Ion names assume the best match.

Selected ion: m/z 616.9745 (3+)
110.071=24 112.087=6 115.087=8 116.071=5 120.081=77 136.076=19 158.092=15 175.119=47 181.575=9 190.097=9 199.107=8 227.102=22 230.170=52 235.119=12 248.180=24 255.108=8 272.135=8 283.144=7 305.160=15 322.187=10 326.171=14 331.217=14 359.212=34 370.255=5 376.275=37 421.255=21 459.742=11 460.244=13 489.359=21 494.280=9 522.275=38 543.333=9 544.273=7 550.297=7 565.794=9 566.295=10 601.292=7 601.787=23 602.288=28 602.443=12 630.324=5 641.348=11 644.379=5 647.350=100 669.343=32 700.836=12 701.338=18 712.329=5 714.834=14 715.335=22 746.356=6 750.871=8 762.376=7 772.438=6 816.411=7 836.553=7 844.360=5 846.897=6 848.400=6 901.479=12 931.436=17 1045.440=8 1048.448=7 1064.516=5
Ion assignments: 175.119 (y1 +R); 322.187 (y2 +F); 421.255 (y3 +V); 550.297 (y4 +E); 647.350 (y5 +P); 762.376 (y6 +D); 459.742 (y7^2 +R); 359.212 (b1 +[+229.1629]-E); 522.275 (b2 +Y); 669.343 (b3 +F); 816.411 (b4 +F); 931.436 (b5 +D); 544.273 (b6^2 +R); 601.787 (b7^2 +D); 714.834 (b9^2 +PE); 158.092 (y1-17); 305.160 (y2-17); 630.324 (y5-17); 331.217 (a1); 494.280 (a2); 641.348 (a3); 199.107 (int(PE-28)); 227.102 (int(PE)); 272.135 (int(DR)); 326.171 (int(PEV)); 112.087 (imm R-17); 120.081 (imm F); 136.076 (imm Y); 230.170 (intact tag); 602.288 (b7^2+i); 715.335 (b9^2+i)
Hits:
1. [+229.1629]-EYFFDRDPEVFR (0.99)
Mods: a TMT 6/10/11-plex tag on the N-terminus; Formula: C84[13C]4H122N19[15N]O24; Mass error: -1.5 ppm; Matched intensity: 67%; Backbone bonds with an ion: 11 of 11; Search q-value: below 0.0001; Species: Mus musculus

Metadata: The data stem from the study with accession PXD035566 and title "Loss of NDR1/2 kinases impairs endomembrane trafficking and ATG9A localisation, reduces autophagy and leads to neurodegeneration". Origin (species): Mus musculus. Conditions of this sample: strain: C57BL/6J background; material: hippocampus; time: postnatal day 20; extract: total proteome (phospho-enrichment flow-through), high-pH reversed-phase fraction; tmt mix: 5 control and 5 Ndr1/2 double knockout hippocampi; fraction: high-pH fraction 4. Proteolytic enzyme: trypsin. Mass spectrometer: Orbitrap Eclipse. Fragmentation method: HCD.